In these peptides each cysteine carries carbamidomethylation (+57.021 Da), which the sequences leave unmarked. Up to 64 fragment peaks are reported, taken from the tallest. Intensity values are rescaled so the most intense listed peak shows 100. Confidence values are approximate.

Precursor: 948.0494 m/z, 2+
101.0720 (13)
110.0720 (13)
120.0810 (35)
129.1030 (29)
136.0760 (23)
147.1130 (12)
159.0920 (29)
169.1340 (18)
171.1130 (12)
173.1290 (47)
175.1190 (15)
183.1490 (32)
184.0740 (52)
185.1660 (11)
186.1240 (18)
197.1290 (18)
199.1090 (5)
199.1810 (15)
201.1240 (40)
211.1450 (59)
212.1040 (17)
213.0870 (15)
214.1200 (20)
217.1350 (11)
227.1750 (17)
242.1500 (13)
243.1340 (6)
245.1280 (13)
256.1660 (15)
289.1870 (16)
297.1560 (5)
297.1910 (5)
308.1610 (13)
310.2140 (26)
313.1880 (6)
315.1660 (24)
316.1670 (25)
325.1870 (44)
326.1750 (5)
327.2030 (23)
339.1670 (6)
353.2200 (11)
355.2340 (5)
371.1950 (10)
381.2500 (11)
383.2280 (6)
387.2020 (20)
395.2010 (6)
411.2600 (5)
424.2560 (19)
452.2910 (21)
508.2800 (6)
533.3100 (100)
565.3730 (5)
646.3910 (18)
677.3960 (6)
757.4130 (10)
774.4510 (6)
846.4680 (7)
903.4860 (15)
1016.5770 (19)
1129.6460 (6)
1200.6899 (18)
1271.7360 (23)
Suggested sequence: TVNPLVAAIIEQLPFAAK
Match confidence: very high, 99%
Molecular formula: C89H147N21O24
Theoretical neutral mass: 1894.0928 Da
Backbone bonds with an ion: 11 of 17
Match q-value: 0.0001
Organism: Neurospora crassa
Stretches of unproven order: T1-V2, P4-V6, A8-I9, P14-F15
Annotation:
Q immonium 101.0720
F immonium 120.0810
y1-H2O 129.1030
y1 147.1130
a2 173.1290
b2 201.1240
int VAA 242.1500
int AAI 256.1660
y3 289.1870
b3-H2O 297.1560
int PLV 310.2140
b3 315.1660
int PFA 316.1670
int NPL 325.1870
int LVAA 355.2340
int IEQ 371.1950
int PLVA 381.2500
int PFAA 387.2020
int VNPL 424.2560
b5-NH3 508.2800
y5 533.3100
int PLVAAI 565.3730
y6 646.3910
b7-H2O 677.3960
y7 774.4510
y8 903.4860
y9 1016.5770
y11 1200.6899
y12 1271.7360

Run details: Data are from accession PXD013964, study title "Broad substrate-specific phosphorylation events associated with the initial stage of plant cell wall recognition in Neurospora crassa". Organism of origin: Neurospora crassa. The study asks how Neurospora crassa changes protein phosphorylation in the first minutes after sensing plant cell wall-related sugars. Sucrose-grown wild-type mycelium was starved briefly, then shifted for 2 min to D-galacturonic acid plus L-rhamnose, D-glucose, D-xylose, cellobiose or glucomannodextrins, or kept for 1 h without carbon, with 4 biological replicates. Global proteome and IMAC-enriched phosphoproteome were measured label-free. Conditions of this sample: strain: FGSC 2489; genotype: wild type; medium: Vogel's salts, pre-grown on 2% sucrose; treatment: cellobiose; dose: 0.5%; time: 2 minute. Protease for the digest: trypsin. The experiment used Q Exactive as its mass spectrometer.